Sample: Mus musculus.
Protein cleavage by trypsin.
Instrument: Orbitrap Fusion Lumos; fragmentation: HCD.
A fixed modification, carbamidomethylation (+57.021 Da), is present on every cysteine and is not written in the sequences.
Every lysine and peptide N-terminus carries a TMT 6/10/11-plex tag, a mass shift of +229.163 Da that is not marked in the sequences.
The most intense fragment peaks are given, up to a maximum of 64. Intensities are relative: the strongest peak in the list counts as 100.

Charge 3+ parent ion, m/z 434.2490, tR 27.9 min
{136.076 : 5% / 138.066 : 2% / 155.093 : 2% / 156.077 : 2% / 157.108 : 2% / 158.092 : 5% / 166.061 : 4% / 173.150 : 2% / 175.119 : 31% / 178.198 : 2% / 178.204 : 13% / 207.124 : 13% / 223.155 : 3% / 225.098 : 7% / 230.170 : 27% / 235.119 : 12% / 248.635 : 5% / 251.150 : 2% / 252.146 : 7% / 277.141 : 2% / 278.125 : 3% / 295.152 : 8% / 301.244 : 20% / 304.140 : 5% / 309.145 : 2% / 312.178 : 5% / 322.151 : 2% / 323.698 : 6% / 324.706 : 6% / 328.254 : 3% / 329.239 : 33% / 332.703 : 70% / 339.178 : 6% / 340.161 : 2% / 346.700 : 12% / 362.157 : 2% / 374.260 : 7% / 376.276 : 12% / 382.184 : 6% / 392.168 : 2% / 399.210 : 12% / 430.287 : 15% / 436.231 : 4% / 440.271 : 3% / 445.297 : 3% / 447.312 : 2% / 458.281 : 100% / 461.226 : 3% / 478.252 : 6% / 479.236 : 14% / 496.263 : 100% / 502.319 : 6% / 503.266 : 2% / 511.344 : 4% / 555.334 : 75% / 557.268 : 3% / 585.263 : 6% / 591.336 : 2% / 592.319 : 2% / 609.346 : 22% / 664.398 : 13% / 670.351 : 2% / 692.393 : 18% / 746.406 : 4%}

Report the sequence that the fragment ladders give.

Neutral mass 1299.725 Da (precursor m/z 434.2490, 3+).

Take water plus a proton (19.018) as the start and read the y series from the C-terminus:
y1 175.119: +156.101 = R
y2 312.178: +137.059 = H
y3 399.210: +87.032 = S
y4 496.263: +97.053 = P
y5 609.346: +113.083 = L/I
y6 746.406: +137.060 = H
Step from the final y ion to the whole peptide (MH+): 554.33 = a gap that this step does not resolve

b-ion series, N-terminus onward, starting at 1.007 (a proton):
b1 329.239: +328.232 = V with the terminal +229.16
b2 458.281: +129.042 = E
b3 555.334: +97.053 = P
b4 692.393: +137.059 = H

Answer: the peptide is VEPHLPSHR, with calculated mass 1299.725 Da. The mass differences alone cannot distinguish L from I.

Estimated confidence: 99%
Labelled peaks: 157.11 -> y1-H2O+ | 158.09 -> y1-NH3+ | 175.12 -> y1+ | 207.12 -> int PH-CO | 223.16 -> int HL-CO | 225.10 -> int SH | 230.17 -> intact tag | 235.12 -> int PH | 248.64 -> y4++ | 251.15 -> int HL | 295.15 -> y2-NH3+ | 301.24 -> a1+ | 304.14 -> int PSH-H2O | 312.18 -> y2+ | 322.15 -> int PSH | 329.24 -> b1+ | 346.70 -> b4++ | 382.18 -> y3-NH3+ | 399.21 -> y3+ | 430.29 -> a2+ | 440.27 -> b2-H2O+ | 458.28 -> b2+ | 478.25 -> y4-H2O+ | 479.24 -> y4-NH3+ | 496.26 -> y4+ | 555.33 -> b3+ | 591.34 -> y5-H2O+ | 592.32 -> y5-NH3+ | 609.35 -> y5+ | 664.40 -> a4+ | 692.39 -> b4+ | 746.41 -> y6+